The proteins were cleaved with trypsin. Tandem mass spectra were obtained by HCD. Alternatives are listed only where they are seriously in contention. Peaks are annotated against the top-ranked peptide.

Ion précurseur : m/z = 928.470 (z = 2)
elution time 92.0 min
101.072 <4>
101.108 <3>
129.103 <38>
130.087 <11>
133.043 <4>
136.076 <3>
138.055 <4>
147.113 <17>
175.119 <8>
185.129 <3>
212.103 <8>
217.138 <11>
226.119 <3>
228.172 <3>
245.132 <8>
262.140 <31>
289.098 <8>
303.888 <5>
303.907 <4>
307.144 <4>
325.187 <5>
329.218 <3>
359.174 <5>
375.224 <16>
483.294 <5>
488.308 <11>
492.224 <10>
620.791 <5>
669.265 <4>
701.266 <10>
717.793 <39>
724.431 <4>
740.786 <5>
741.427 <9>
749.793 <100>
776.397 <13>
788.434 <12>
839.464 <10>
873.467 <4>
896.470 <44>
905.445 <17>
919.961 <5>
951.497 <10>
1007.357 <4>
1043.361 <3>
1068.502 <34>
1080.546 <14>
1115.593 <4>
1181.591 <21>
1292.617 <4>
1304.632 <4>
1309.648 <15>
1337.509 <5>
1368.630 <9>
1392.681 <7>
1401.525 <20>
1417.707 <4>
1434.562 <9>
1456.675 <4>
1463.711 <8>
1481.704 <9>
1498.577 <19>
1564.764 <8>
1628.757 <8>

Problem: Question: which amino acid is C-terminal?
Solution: The residue is lysine (K).

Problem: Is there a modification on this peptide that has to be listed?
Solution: Yes. To be listed: oxidation on M5 and carbamidomethylation on C10.

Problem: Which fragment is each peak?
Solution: [(147.11, "y1 +K"), (262.14, "y2 +D"), (375.22, "y3 +I"), (488.31, "y4 +L"), (776.40, "y6 +C[Carbamidomethyl]Q"), (905.45, "y7 +E"), (1068.50, "y8 +Y"), (1181.59, "y9 +L"), (1309.65, "y10 +Q"), (1456.68, "y11 +M[Oxidation]"), (1628.76, "y13 +TA"), (228.17, "b2 +KV"), (329.22, "b3 +T"), (788.43, "b7"), (951.50, "b8 +Y"), (1080.55, "b9 +E"), (620.79, "b10 2+ +C[Carbamidomethyl]"), (1368.63, "b11 +Q"), (1481.70, "b12 +L"), (129.10, "y1-H2O"), (130.09, "y1-NH3"), (1292.62, "y10-NH3"), (1392.68, "y11-CH4SO"), (1564.76, "y13-CH4SO"), (483.29, "b5-CH4SO"), (724.43, "b7-CH4SO"), (1304.63, "b11-CH4SO"), (1417.71, "b12-CH4SO"), (1463.71, "b12-H2O"), (101.11, "a1"), (896.47, "prec-CH4SO 2+"), (919.96, "prec-NH3 2+"), (101.07, "Q immonium"), (133.04, "C(cam) immonium"), (136.08, "Y immonium")]

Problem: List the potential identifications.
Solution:
1. KVTAM[Oxidation]QLYEC[Carbamidomethyl]QLIDK 99%
Further peaks fit a co-eluting peptide: MLNPPNFC[Carbamidomethyl]EM[Oxidation]DGQC[Carbamidomethyl]K/2 at m/z 928.88, with b2 245.13, y2 307.14, b3 359.17, y4 492.22, y8 1043.36, y11 1401.53, y12 1498.58